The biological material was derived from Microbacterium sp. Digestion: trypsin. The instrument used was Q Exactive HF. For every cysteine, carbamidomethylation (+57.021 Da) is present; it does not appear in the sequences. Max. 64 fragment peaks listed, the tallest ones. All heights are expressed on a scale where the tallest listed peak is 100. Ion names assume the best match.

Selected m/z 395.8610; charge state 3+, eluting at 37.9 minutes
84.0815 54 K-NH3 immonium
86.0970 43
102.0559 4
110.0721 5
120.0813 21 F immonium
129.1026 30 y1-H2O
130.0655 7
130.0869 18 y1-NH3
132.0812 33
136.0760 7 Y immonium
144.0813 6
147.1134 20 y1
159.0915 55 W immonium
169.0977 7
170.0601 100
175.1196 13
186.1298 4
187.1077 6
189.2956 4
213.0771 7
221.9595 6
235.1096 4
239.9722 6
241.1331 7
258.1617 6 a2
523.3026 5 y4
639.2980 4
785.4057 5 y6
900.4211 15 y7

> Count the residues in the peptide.
9 residues in total.

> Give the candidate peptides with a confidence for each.
WVDFDRGYK
ID confidence: high, 99%
Other candidates: none close